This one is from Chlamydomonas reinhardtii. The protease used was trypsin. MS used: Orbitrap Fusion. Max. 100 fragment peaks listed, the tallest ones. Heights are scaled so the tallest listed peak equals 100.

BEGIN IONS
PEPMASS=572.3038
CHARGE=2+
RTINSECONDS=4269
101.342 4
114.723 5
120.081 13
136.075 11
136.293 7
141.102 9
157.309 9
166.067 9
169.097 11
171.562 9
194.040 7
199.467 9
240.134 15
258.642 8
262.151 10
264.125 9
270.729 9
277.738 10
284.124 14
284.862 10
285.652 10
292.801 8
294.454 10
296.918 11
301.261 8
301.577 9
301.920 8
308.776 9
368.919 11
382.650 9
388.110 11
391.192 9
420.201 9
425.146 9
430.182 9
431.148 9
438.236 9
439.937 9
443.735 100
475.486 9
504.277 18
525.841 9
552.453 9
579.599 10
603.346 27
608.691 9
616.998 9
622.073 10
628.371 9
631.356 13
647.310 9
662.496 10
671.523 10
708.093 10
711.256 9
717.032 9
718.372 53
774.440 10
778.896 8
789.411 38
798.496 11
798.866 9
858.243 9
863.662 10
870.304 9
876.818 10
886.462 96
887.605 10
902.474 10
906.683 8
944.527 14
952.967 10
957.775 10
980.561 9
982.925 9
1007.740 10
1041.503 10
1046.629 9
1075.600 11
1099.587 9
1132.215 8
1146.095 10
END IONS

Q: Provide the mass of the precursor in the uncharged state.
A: 1142.593 Da. Working: subtract the proton mass 1.00728 from the m/z, then multiply by 2.

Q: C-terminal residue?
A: That is arginine (R).

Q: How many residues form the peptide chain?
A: 11 residues long.

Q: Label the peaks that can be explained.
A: y2+ +SR 262.151, y3+ +E 391.192, y4+ +L 504.277, y5+ +V 603.346, y6+ +D 718.372, y7+ +A 789.411, y8+ +P 886.462, y8++ 443.735, b3-H2O+ 240.134, PAD internal 284.124

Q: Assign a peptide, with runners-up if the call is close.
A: GSLPADVLESR
Certainty: confident

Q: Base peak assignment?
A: Assignment for m/z 443.735: y8++, i.e. the last 8 residues (PADVLESR), charge 2+.

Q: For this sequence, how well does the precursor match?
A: The error is -0.1 ppm, given a calculated m/z of 572.3039.